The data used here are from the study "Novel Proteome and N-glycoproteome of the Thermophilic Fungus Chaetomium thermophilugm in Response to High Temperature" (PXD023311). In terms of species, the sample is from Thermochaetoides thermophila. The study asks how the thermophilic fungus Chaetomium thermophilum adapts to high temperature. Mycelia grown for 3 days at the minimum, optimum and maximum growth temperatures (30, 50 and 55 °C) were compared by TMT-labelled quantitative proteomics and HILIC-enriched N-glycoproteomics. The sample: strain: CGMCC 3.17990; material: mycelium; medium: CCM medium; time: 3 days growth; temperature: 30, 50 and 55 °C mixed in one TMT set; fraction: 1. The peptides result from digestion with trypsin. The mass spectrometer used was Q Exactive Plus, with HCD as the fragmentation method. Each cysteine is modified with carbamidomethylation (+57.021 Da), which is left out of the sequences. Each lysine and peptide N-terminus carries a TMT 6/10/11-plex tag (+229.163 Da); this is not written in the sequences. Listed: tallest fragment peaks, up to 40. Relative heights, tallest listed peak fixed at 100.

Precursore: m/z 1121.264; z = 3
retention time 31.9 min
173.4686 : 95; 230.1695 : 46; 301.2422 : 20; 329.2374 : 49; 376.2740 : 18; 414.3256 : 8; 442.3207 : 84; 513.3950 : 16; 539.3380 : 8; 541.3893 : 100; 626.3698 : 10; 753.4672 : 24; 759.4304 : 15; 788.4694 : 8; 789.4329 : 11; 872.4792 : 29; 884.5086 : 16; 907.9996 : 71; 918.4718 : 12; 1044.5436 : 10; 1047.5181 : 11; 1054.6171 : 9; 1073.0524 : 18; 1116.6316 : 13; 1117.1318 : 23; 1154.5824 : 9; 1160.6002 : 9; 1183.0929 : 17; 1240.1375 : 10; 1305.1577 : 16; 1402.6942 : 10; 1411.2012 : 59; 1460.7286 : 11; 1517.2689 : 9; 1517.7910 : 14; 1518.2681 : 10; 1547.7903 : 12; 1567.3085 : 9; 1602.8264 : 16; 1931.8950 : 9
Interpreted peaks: 376.27 (y(1)), 539.34 (y(2)), 626.37 (y(3)), 789.43 (y(4)), 918.47 (y(5)), 1047.52 (y(6)), 1160.60 (y(7)), 759.43 (y(8)++), 872.48 (y(10)++), 908.00 (y(11)++), 1044.54 (y(14)++), 1073.05 (y(15)++), 1154.58 (y(16)++), 1183.09 (y(17)++), 1305.16 (y(19)++), 1411.20 (y(21)++), 1460.73 (y(22)++), 1517.27 (y(23)++), 329.24 (b(1)), 442.32 (b(2)), 541.39 (b(3)), 753.47 (b(5)), 884.51 (b(6)), 1054.62 (b(8)), 1547.79 (b(13)), 1402.69 (y(21)-NH3++), 301.24 (a(1)), 414.33 (a(2)), 513.40 (a(3)), 230.17 (tag ion)
Call: VIVPDMLGYGGTDAPEKLEEYSYK
ID confidence: 99%
Elemental formula: C145[13C]12H244N29[15N]3O46S | Theoretical neutral mass: 3360.7772 Da | Share of listed intensity explained: 78% | Bond coverage: 19 of 23 | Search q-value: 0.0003 | Organism: Chaetomium thermophilum | Observed mass: 3360.770 Da | Stretches of unproven order: P4-D5, G11-D13, P15-E16